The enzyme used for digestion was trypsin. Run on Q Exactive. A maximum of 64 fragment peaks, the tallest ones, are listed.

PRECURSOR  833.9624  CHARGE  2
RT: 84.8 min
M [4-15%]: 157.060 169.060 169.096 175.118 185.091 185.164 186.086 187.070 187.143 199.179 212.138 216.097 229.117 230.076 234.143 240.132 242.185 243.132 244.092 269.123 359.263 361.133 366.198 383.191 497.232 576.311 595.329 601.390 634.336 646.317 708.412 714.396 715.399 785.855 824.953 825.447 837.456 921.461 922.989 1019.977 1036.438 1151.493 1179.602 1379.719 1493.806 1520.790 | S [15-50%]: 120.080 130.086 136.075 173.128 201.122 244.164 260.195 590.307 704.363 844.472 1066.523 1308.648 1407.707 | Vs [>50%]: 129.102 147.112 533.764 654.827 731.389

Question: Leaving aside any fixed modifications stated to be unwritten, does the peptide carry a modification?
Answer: No, none.

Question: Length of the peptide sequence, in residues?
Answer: The peptide has 14 residues.

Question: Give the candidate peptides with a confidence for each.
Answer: RTTHVLENDLEVLK [secure, 99%]

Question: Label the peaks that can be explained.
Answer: 129.102 [y1-H2O], 130.086 [y1-NH3], 147.112 [y1], 201.122 [int DL-CO], 216.097 [int EN-CO], 229.117 [int DL], 230.076 [int ND], 242.185 [y2-H2O], 243.132 [int LE], 244.092 [int EN], 260.195 [y2], 359.263 [y3], 533.764 [b9^2+], 590.307 [b10^2+], 595.329 [b5], 601.390 [y5], 646.317 [b11-NH3^2+], 654.827 [b11^2+], 704.363 [b12^2+], 708.412 [b6], 824.953 [precursor-H2O^2+], 825.447 [precursor-NH3^2+], 837.456 [b7], 1066.523 [b9], 1179.602 [b10], 1308.648 [b11], 1379.719 [a12], 1407.707 [b12], 1520.790 [b13]

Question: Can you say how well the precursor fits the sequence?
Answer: theoretical_mz=833.9598; error=+3.2 ppm.

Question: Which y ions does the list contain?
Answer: y1, y2, y3 and y5.

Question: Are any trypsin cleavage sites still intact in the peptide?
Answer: Missed sites: 1, after R1.